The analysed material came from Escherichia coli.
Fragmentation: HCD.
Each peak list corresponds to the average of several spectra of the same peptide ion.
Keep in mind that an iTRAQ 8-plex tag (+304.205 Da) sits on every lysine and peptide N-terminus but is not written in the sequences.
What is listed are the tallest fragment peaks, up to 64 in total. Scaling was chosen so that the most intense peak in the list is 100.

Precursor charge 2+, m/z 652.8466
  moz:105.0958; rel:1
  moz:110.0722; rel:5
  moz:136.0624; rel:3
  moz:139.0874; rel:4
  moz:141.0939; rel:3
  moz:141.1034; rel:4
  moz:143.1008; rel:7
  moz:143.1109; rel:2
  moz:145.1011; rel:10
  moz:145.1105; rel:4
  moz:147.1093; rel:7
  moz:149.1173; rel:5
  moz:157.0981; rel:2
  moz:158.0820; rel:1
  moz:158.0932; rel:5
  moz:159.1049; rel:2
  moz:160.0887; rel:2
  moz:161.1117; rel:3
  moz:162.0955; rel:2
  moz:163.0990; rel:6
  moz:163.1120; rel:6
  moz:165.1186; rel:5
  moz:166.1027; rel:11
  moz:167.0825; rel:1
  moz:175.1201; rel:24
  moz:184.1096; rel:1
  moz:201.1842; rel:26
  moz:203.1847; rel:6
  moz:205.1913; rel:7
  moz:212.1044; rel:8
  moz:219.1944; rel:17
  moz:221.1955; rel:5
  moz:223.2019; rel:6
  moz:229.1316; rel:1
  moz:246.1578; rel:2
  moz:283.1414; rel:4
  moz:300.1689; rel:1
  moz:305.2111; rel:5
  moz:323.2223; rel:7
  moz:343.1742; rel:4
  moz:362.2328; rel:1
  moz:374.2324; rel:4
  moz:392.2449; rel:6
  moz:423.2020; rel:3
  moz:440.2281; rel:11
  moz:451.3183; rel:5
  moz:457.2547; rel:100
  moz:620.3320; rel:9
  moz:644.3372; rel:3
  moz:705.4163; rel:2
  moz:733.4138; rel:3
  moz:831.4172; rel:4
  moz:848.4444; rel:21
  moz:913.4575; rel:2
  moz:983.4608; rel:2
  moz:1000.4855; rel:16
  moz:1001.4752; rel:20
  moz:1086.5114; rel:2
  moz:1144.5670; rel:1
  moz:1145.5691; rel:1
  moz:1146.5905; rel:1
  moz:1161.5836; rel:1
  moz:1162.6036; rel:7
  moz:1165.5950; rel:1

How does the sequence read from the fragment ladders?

Precursor record: m/z 652.8466 | charge 2+ | neutral mass 1303.679 Da.

y fragments, read from the C-terminus, starting with one water and one proton (19.018):
y1 175.1201: +156.1023 = R
y2 246.1578: +71.0377 = A
y4 457.2547: +211.0969 = a gap that could be N + P
y ion 913.4575: +456.2028 = residues left unassigned
From the final y ion to the whole peptide (MH+): 391.23 = S with the terminal +304.21

Reading from the N-terminal end, the b series starts at a proton (1.007):
b1 392.2449: +391.2376 = S with the terminal +304.21
b3 620.3320: +228.0871 = a gap that could be M + P, or N + N
b4 733.4138: +113.0818 = L/I
b5 848.4444: +115.0306 = D

These steps get as far as S[gap 228.0871]LD[gap 211.0969]AR, leaving the gaps open. Mass does not tell L from I, so L stands for either.

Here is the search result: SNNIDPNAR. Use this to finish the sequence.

- NN: calculated 228.086, observed 228.0871
- PN: calculated 211.096, observed 211.0969
The peptide's calculated mass is 1303.679 Da.

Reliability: confident, 99%
Fragment annotation: 175.1201 y1 +R, 246.1578 y2 +A, 457.2547 y4 +PN, 229.1316 y4++, 913.4575 y8, 392.2449 b1 +S, 620.3320 b3 +NN, 733.4138 b4 +I, 848.4444 b5 +D, 158.0932 y1-NH3, 440.2281 y4-NH3, 831.4172 b5-NH3, 705.4163 a4, 644.3372 precursor-NH3++, 184.1096 internal PN-CO, 212.1044 internal PN, 283.1414 internal PNA, 305.2111 intact tag